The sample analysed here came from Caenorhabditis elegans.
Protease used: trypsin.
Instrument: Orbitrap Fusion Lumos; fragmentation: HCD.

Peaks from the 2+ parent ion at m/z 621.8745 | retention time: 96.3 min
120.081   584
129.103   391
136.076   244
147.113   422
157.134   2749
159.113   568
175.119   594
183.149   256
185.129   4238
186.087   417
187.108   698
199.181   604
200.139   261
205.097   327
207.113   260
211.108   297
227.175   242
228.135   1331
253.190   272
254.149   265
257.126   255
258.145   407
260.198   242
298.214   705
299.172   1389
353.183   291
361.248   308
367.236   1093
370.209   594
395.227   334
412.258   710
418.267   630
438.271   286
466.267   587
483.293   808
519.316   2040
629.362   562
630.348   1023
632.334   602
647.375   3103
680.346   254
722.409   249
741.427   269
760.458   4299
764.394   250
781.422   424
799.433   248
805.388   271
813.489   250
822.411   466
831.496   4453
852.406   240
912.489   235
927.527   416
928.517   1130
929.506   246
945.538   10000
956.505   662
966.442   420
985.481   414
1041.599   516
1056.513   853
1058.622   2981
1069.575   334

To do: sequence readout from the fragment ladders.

Precursor (2+) at m/z 621.8745: neutral mass 1241.734 Da.

y ladder, starting at 19.018 for water plus a proton, read from the C-terminus:
y1 147.113: +128.095 = K
y2 260.198: +113.085 = L/I
y3 361.248: +101.050 = T
y4 418.267: +57.019 = G
y5 519.316: +101.049 = T
y6 647.375: +128.059 = Q
y7 760.458: +113.083 = L/I
y8 831.496: +71.038 = A
y9 945.538: +114.042 = N
y10 1058.622: +113.084 = L/I
From the last y ion to the intact peptide (MH+): 184.12 = a gap that could be A + L/I

b-ion ladder, read starting at the N-terminus, from a single proton (1.007):
b2 185.129: +184.122 = a gap that could be A + L/I
b3 298.214: +113.085 = L/I
b4 412.258: +114.044 = N
b5 483.293: +71.035 = A

Together the steps give [184.122 Da]LNALQTGTLK, with each open stretch written as its mass. L is written for L/I.

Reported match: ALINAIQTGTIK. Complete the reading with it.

184.122: AL, 184.121 by calculation
The whole peptide comes to 1241.734 Da, against 1241.734 measured.

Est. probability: 99%
Peak assignments: y1-H2O = 129.103; y1 = 147.113; a2 = 157.134; b2 = 185.129; internal NA = 186.087; internal LI-CO = 199.181; internal IN-CO = 200.139; internal LI = 227.175; internal IN = 228.135; y2 = 260.198; b3 = 298.214; internal INA = 299.172; y3 = 361.248; b4-NH3 = 395.227; b4 = 412.258; y4 = 418.267; b5-NH3 = 466.267; b5 = 483.293; y5 = 519.316; y6-H2O = 629.362; y6-NH3 = 630.348; y6 = 647.375; y7 = 760.458; y8-H2O = 813.489; y8 = 831.496; y9-H2O = 927.527; y9-NH3 = 928.517; y9 = 945.538; y10-NH3 = 1041.599; y10 = 1058.622